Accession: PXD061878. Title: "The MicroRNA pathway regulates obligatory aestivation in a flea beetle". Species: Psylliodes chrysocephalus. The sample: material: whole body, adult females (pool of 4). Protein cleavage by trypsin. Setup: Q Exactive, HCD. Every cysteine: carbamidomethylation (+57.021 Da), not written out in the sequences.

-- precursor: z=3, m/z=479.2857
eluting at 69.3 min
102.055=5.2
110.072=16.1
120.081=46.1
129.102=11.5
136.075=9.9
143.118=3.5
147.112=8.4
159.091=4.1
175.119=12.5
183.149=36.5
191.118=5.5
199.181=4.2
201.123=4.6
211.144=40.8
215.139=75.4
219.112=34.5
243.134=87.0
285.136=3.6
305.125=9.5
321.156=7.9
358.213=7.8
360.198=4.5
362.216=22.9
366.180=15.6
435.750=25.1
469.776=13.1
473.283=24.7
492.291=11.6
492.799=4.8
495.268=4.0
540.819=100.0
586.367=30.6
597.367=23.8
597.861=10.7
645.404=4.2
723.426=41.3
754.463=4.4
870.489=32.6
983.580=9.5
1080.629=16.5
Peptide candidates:
1. IEIPLFHILNAR | high, 99%
Elemental formula: C68H110N18O16 | Theoretical neutral mass: 1434.8347 Da | Precursor error: +0.4 ppm | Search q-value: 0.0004 | Taxon: Psylliodes chrysocephalus | Precursor neutral mass: 1434.835 Da | Order not fixed by the main ion series: I1-E2, N10-A11
Interpreted peaks:
- 102.055: imm. E
- 110.072: imm. H
- 120.081: imm. F
- 175.119: y1
- 183.149: int(IP-CO)
- 211.144: int(IP)
- 215.139: a2
- 243.134: b2
- 285.136: int(FH)
- 358.213: int(PLF)
- 360.198: y3
- 362.216: y6++
- 435.750: y7++
- 473.283: y4
- 492.291: y8++
- 495.268: int(PLFH)
- 540.819: y9++
- 586.367: y5
- 597.367: y10++
- 723.426: y6
- 870.489: y7
- 983.580: y8
- 1080.629: y9